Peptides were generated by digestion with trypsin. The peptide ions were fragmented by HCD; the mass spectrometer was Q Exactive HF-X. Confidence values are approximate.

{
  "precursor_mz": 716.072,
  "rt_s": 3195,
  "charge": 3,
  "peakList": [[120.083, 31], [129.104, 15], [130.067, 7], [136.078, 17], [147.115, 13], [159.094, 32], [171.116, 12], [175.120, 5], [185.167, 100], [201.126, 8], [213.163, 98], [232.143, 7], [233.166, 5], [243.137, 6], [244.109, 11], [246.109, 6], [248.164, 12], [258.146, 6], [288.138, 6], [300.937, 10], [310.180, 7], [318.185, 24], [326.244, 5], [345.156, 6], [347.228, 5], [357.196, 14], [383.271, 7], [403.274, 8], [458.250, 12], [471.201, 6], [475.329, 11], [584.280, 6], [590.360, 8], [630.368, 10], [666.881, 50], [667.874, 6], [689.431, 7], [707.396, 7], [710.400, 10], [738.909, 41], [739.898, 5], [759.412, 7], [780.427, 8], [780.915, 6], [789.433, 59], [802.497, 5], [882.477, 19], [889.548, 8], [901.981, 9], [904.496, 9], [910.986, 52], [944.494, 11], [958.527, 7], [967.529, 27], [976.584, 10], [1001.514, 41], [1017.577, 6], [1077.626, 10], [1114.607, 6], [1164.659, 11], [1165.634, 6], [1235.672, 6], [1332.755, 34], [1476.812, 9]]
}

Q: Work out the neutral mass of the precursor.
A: Using (m/z − 1.00728) × 3, the mass is 2145.194 Da.

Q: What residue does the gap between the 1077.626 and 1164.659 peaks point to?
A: A difference of 87.033 is observed; it matches serine (S), residue mass 87.032.

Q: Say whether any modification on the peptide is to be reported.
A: No.

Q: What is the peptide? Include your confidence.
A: LVIGWTGSPASTSSLVDKVTK
Certainty: very high, 99%

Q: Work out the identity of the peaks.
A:
185.17 → a2
213.16 → b2
789.43 → y16^2
910.99 → y18^2
666.88 → y13^2
738.91 → y15^2
1332.76 → y13
159.09 → imm. W
967.53 → y19^2
882.48 → y17^2
129.10 → y1-H2O
357.20 → int(IGW)
147.12 → y1
171.12 → int(IG)
248.16 → y2
1164.66 → y11
475.33 → y4
710.40 → y14^2
976.58 → y9
1077.63 → y10
901.98 → y18-H2O^2
1476.81 → y15
780.43 → y16-H2O^2
590.36 → y5
889.55 → y8
201.13 → int(SL)
689.43 → y6
958.53 → y19-H2O^2
383.27 → b4
288.14 → int(WT)
246.11 → int(TGS)
780.92 → y16-NH3^2
326.24 → b3

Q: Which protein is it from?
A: phosphomevalonate kinase (RAK27_09905, A0AAW9K455, Carnobacterium maltaromaticum), residues 216 to 236.

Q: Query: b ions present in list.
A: b2, b3 and b4.